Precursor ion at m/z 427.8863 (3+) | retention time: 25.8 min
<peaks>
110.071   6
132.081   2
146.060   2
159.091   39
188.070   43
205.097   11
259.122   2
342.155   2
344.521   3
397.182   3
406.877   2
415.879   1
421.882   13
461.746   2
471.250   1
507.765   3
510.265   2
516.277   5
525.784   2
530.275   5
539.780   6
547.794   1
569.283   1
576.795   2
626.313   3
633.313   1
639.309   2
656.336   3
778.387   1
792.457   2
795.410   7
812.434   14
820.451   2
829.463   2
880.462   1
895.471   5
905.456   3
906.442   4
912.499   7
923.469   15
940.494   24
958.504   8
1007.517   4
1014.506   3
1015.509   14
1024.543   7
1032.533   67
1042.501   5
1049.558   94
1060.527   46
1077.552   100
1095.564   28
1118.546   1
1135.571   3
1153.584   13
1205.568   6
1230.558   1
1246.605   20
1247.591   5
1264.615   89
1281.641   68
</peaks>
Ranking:
1. QERLERQHW (confidence 0.99)
Elemental formula: C55H84N20O16 | Error: -0.3 ppm | Intensity explained: 59% | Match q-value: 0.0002 | From protein: Transcription intermediary factor 1-beta (TRIM28, Q13263) | Position in protein: 325-333 | Measured neutral mass: 1280.637 Da
Assigned peaks: imm(H) = 110.07, imm(W) = 159.09, y1+ = 205.10, y2+ = 342.16, b3-NH3+ = 397.18, prec-H2O+++ = 421.88, b7-H2O++ = 461.75, b4-NH3+ = 510.27, b8-H2O++ = 530.28, y4+ = 626.31, b5-NH3+ = 639.31, b5+ = 656.34, b6-NH3+ = 795.41, b6+ = 812.43, a7+ = 912.50, b7-NH3+ = 923.47, b7+ = 940.49, y7-NH3+ = 1007.52, y7+ = 1024.54, a8+ = 1049.56, b8-NH3+ = 1060.53, b8+ = 1077.55, y8-H2O+ = 1135.57, y8+ = 1153.58, prec+ = 1281.64

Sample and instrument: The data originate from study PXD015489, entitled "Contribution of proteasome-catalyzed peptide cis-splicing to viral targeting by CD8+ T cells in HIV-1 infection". Sample source (organism): Homo sapiens. The sample: strain: C8166; material: T cell line cells; treatment: HIV-1 IIIB infection; extract: HLA class I-bound peptides (W6/32 immunoprecipitation). Keep in mind that nobody digested this sample with a protease before measuring it. The mass spectrometer used for acquisition was Orbitrap Fusion Lumos.